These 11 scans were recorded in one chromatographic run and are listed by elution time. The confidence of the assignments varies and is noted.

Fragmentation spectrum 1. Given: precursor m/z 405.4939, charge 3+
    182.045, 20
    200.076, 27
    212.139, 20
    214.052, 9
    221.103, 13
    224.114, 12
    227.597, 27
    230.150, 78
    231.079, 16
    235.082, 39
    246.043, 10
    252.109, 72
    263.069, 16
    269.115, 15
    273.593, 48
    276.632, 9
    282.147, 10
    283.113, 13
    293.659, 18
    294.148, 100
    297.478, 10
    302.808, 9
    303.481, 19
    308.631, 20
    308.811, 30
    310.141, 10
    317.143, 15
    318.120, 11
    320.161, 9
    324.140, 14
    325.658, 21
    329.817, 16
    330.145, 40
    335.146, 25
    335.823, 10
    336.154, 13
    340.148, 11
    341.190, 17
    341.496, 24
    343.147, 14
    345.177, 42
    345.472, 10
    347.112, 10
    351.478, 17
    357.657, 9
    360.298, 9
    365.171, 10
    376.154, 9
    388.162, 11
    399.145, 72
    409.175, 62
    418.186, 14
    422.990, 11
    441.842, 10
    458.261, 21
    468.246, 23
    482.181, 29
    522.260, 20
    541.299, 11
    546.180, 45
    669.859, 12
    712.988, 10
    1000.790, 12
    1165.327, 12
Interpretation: unidentified
Neutral mass: 1213.460 Da

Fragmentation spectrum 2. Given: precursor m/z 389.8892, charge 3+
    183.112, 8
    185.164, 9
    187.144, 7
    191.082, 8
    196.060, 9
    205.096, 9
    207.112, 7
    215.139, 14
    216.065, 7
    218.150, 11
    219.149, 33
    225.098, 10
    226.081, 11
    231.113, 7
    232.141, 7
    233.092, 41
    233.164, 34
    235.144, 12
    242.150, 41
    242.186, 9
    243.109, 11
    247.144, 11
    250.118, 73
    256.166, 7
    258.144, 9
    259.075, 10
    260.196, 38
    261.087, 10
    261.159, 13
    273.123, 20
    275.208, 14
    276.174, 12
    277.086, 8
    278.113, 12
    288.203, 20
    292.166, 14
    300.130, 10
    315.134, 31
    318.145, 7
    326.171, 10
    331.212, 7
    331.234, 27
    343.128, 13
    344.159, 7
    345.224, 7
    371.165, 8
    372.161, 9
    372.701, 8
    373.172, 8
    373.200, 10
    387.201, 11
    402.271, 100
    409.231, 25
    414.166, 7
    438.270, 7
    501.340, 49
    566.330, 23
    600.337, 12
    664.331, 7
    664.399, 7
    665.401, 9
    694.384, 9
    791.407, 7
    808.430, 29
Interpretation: LFVNQGAYKK - 90%
Modified residues: none
Precursor mass error: +0.8 ppm
Neutral mass: 1166.646 Da
Interpreted peaks:
    183.112, 8 [unknown]
    185.164, 9 [unknown]
    187.144, 7 [unknown]
    191.082, 8 [unknown]
    196.060, 9 [unknown]
    205.096, 9 [unknown]
    207.112, 7 [unknown]
    215.139, 14 [unknown]
    216.065, 7 [unknown]
    218.150, 11 [unknown]
    219.149, 33 [unknown]
    225.098, 10 [unknown]
    226.081, 11 [unknown]
    231.113, 7 [unknown]
    232.141, 7 [unknown]
    233.092, 41 [unknown]
    233.164, 34 [a2+]
    235.144, 12 [unknown]
    242.150, 41 [unknown]
    242.186, 9 [unknown]
    243.109, 11 [unknown]
    247.144, 11 [unknown]
    250.118, 73 [unknown]
    256.166, 7 [unknown]
    258.144, 9 [unknown]
    259.075, 10 [unknown]
    260.196, 38 [unknown]
    261.087, 10 [unknown]
    261.159, 13 [b2+]
    273.123, 20 [unknown]
    275.208, 14 [y2+]
    276.174, 12 [unknown]
    277.086, 8 [unknown]
    278.113, 12 [unknown]
    288.203, 20 [unknown]
    292.166, 14 [unknown]
    300.130, 10 [unknown]
    315.134, 31 [unknown]
    318.145, 7 [unknown]
    326.171, 10 [unknown]
    331.212, 7 [unknown]
    331.234, 27 [unknown]
    343.128, 13 [unknown]
    344.159, 7 [unknown]
    345.224, 7 [unknown]
    371.165, 8 [unknown]
    372.161, 9 [unknown]
    372.701, 8 [unknown]
    373.172, 8 [unknown]
    373.200, 10 [unknown]
    387.201, 11 [unknown]
    402.271, 100 [unknown]
    409.231, 25 [unknown]
    414.166, 7 [unknown]
    438.270, 7 [y3+]
    501.340, 49 [unknown]
    566.330, 23 [y5+]
    600.337, 12 [unknown]
    664.331, 7 [unknown]
    664.399, 7 [unknown]
    665.401, 9 [unknown]
    694.384, 9 [y6+]
    791.407, 7 [y7-NH3+]
    808.430, 29 [y7+]

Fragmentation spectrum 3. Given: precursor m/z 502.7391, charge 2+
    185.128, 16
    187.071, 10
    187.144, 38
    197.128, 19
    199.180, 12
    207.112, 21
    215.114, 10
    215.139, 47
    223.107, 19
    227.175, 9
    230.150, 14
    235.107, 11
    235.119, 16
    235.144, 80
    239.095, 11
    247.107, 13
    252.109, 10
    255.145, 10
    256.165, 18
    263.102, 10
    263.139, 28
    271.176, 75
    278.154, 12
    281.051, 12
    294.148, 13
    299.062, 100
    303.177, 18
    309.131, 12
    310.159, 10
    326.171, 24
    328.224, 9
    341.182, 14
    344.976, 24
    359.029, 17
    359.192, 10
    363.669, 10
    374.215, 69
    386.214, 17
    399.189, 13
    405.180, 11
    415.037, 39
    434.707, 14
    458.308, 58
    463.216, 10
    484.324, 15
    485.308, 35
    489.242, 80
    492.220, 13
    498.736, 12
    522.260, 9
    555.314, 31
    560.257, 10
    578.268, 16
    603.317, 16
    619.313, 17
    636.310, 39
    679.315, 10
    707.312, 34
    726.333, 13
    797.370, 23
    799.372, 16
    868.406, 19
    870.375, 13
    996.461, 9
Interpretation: no confident match
Neutral mass: 1003.464 Da

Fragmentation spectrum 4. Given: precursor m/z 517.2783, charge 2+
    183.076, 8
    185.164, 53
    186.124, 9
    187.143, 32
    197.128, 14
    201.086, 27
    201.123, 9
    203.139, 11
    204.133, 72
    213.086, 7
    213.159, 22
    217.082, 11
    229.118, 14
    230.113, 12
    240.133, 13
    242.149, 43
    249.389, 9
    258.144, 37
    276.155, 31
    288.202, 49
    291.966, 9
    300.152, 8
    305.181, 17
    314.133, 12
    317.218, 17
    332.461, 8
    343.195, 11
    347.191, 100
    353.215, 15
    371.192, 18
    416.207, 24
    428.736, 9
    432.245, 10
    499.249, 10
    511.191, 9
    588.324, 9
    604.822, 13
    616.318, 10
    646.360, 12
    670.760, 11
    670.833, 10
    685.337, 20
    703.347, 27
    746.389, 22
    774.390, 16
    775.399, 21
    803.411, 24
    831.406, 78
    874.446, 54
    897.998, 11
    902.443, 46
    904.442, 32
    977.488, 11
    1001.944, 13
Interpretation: FRSPGASAGAI - 60%
Neutral mass: 1032.542 Da
Interpreted peaks:
    183.076, 8 [unknown]
    185.164, 53 [unknown]
    186.124, 9 [unknown]
    187.143, 32 [unknown]
    197.128, 14 [unknown]
    201.086, 27 [unknown]
    201.123, 9 [unknown]
    203.139, 11 [y2+]
    204.133, 72 [unknown]
    213.086, 7 [unknown]
    213.159, 22 [unknown]
    217.082, 11 [unknown]
    229.118, 14 [unknown]
    230.113, 12 [internal ASA]
    240.133, 13 [unknown]
    242.149, 43 [y3-H2O+]
    249.389, 9 [unknown]
    258.144, 37 [unknown]
    276.155, 31 [unknown]
    288.202, 49 [unknown]
    291.966, 9 [unknown]
    300.152, 8 [b6-NH3++]
    305.181, 17 [unknown]
    314.133, 12 [unknown]
    317.218, 17 [unknown]
    332.461, 8 [unknown]
    343.195, 11 [unknown]
    347.191, 100 [unknown]
    353.215, 15 [unknown]
    371.192, 18 [unknown]
    416.207, 24 [b9++]
    428.736, 9 [unknown]
    432.245, 10 [unknown]
    499.249, 10 [unknown]
    511.191, 9 [unknown]
    588.324, 9 [a6+]
    604.822, 13 [unknown]
    616.318, 10 [b6+]
    646.360, 12 [unknown]
    670.760, 11 [unknown]
    670.833, 10 [unknown]
    685.337, 20 [b7-H2O+]
    703.347, 27 [b7+]
    746.389, 22 [a8+]
    774.390, 16 [b8+]
    775.399, 21 [unknown]
    803.411, 24 [a9+]
    831.406, 78 [b9+]
    874.446, 54 [a10+]
    897.998, 11 [unknown]
    902.443, 46 [b10+]
    904.442, 32 [unknown]
    977.488, 11 [unknown]
    1001.944, 13 [unknown]

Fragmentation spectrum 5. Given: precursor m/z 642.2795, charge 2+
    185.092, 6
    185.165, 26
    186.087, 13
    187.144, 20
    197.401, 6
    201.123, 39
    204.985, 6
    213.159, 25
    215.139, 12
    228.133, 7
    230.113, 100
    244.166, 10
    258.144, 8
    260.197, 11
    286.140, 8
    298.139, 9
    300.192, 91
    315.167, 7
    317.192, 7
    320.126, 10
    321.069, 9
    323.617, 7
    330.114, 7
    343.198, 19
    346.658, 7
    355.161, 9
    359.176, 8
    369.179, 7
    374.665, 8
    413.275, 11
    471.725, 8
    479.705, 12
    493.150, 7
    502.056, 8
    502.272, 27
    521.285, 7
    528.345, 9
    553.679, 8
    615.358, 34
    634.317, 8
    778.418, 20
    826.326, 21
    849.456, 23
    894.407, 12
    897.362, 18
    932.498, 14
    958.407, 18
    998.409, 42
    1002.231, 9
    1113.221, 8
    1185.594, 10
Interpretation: no confident match
Neutral mass: 1282.544 Da

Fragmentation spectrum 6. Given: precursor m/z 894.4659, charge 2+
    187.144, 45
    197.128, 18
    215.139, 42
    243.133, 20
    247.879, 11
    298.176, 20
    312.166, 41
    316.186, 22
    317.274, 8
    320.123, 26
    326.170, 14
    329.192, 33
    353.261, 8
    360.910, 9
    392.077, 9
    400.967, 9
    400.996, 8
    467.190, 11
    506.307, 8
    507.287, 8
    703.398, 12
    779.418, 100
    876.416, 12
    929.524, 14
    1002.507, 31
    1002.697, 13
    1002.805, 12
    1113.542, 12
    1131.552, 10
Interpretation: unknown
Neutral mass: 1786.917 Da

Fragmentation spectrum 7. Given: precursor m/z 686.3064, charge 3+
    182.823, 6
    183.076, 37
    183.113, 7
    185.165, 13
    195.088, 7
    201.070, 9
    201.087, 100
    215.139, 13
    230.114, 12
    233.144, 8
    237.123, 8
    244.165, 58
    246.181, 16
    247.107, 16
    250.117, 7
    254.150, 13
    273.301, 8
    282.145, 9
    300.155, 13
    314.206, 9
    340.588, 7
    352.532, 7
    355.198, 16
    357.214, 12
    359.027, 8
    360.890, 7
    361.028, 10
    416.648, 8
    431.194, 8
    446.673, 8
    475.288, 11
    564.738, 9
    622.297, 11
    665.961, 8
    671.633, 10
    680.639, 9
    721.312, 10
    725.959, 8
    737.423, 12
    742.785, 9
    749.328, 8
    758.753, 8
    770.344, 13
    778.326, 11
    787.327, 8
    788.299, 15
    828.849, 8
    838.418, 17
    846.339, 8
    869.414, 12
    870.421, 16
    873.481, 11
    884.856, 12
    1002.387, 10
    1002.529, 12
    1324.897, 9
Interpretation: unknown
Neutral mass: 2055.897 Da

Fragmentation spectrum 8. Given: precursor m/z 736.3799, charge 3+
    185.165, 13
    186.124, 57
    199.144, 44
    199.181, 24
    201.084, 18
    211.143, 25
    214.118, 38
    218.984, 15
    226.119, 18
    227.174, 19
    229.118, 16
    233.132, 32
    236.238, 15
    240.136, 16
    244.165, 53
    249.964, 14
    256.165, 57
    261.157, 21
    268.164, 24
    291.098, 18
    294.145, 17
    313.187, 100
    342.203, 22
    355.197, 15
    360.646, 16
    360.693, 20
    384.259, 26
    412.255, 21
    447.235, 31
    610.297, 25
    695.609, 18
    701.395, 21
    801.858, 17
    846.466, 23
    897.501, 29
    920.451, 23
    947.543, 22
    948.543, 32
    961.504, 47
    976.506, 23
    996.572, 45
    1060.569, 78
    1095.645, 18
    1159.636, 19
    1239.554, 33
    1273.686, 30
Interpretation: AALLDAATLKGQSEIDYWNK - 75%
Neutral mass: 2206.118 Da
Interpreted peaks:
    185.165, 13 [unknown]
    186.124, 57 [unknown]
    199.144, 44 [unknown]
    199.181, 24 [unknown]
    201.084, 18 [unknown]
    211.143, 25 [unknown]
    214.118, 38 [unknown]
    218.984, 15 [unknown]
    226.119, 18 [unknown]
    227.174, 19 [unknown]
    229.118, 16 [unknown]
    233.132, 32 [unknown]
    236.238, 15 [unknown]
    240.136, 16 [unknown]
    244.165, 53 [unknown]
    249.964, 14 [unknown]
    256.165, 57 [b3+]
    261.157, 21 [y2+]
    268.164, 24 [unknown]
    291.098, 18 [unknown]
    294.145, 17 [unknown]
    313.187, 100 [unknown]
    342.203, 22 [unknown]
    355.197, 15 [unknown]
    360.646, 16 [unknown]
    360.693, 20 [unknown]
    384.259, 26 [unknown]
    412.255, 21 [unknown]
    447.235, 31 [y3+]
    610.297, 25 [y4+]
    695.609, 18 [unknown]
    701.395, 21 [unknown]
    801.858, 17 [unknown]
    846.466, 23 [unknown]
    897.501, 29 [unknown]
    920.451, 23 [unknown]
    947.543, 22 [unknown]
    948.543, 32 [unknown]
    961.504, 47 [unknown]
    976.506, 23 [y17++]
    996.572, 45 [unknown]
    1060.569, 78 [unknown]
    1095.645, 18 [unknown]
    1159.636, 19 [unknown]
    1239.554, 33 [y10+]
    1273.686, 30 [unknown]
Probably mixed in: VVNVVDLM(ox)TLQPK (2+), giving 199.14 -> b2+ | 244.17 -> y2+ | 313.19 -> b3+ | 412.26 -> b4+ | 961.50 -> y8+ | 1060.57 -> y9+ | 1159.64 -> y10+ | 1273.69 -> y11+

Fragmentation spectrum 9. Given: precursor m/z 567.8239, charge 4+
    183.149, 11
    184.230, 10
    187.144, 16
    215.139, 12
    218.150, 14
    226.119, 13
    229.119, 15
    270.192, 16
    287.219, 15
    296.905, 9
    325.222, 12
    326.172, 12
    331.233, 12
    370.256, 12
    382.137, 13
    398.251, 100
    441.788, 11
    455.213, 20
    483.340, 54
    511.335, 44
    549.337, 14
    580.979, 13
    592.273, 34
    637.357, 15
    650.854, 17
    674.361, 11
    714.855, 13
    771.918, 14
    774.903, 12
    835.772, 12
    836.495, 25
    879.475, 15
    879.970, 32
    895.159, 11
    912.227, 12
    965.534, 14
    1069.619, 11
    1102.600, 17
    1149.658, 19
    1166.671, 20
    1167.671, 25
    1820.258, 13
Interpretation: no reliable match
Neutral mass: 2267.266 Da

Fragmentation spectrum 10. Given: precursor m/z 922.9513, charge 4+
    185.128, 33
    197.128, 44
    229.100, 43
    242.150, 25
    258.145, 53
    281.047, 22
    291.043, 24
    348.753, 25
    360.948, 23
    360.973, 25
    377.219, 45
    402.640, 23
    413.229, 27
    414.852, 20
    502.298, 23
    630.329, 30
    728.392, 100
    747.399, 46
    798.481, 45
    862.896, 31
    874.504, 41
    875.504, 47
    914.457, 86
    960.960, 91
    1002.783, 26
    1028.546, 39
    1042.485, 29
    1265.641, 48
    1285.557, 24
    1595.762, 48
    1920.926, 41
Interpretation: no confident match
Neutral mass: 3687.776 Da

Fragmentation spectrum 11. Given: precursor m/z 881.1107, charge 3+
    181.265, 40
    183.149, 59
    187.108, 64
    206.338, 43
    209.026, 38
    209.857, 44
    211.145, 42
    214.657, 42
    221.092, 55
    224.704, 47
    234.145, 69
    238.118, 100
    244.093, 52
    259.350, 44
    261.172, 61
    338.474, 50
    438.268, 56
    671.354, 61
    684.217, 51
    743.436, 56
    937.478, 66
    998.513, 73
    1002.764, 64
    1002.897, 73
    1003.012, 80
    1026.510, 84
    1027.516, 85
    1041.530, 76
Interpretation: no peptide assigned
Neutral mass: 2640.310 Da

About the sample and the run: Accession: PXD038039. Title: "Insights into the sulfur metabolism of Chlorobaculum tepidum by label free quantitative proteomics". Sample from Chlorobaculum tepidum TLS. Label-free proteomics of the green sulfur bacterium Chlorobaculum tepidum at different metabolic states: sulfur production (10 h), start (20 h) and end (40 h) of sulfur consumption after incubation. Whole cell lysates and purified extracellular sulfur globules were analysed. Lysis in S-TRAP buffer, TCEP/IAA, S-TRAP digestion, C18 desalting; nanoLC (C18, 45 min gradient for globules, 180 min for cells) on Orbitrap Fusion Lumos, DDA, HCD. Conditions of this sample: material: whole cell lysate; time: 40 hours post incubation. Proteins were digested with trypsin. Fragmentation type: HCD.